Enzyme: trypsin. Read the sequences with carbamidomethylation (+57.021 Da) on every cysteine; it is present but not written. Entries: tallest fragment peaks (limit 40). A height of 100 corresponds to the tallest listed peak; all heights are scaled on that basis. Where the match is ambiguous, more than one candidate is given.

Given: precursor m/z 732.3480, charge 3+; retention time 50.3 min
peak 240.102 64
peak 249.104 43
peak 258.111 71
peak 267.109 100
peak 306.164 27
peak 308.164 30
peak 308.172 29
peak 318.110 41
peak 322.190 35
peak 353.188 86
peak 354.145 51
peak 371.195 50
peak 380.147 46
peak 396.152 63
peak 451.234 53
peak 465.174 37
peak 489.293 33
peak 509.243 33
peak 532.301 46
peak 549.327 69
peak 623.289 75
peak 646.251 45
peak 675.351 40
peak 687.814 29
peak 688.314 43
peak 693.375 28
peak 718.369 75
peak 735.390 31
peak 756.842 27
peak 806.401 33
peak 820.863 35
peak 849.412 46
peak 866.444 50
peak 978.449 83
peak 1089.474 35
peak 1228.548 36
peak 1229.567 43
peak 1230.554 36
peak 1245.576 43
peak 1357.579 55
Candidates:
1. EQLALEHESYEMGEARFR (prob. 0.98)
Elemental formula: C94H143N27O32S | Error: +4.9 ppm | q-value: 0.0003 | Measured neutral mass: 2194.022 Da | Order not fixed by the main ion series: E1-Q2, A4-L5, E6-H7, S9-E11, G13-E14, A15-R16, F17-R18
Matched peaks:
peak 240.102 64 [b2-H2O]
peak 249.104 43 [none]
peak 258.111 71 [b2]
peak 267.109 100 [int. EH]
peak 306.164 27 [none]
peak 308.164 30 [none]
peak 308.172 29 [none]
peak 318.110 41 [none]
peak 322.190 35 [y2]
peak 353.188 86 [b3-H2O]
peak 354.145 51 [int. HES]
peak 371.195 50 [b3]
peak 380.147 46 [int. ESY]
peak 396.152 63 [int. EHE]
peak 451.234 53 [int. ALEH]
peak 465.174 37 [none]
peak 489.293 33 [none]
peak 509.243 33 [none]
peak 532.301 46 [y4-NH3]
peak 549.327 69 [y4]
peak 623.289 75 [y10^2]
peak 646.251 45 [none]
peak 675.351 40 [none]
peak 687.814 29 [y11^2]
peak 688.314 43 [y11^2 isotope]
peak 693.375 28 [none]
peak 718.369 75 [y6-NH3]
peak 735.390 31 [y6]
peak 756.842 27 [none]
peak 806.401 33 [none]
peak 820.863 35 [y13^2]
peak 849.412 46 [y7-NH3]
peak 866.444 50 [y7]
peak 978.449 83 [y8-NH3]
peak 1089.474 35 [none]
peak 1228.548 36 [y10-NH3]
peak 1229.567 43 [none]
peak 1230.554 36 [none]
peak 1245.576 43 [y10]
peak 1357.579 55 [y11-NH3]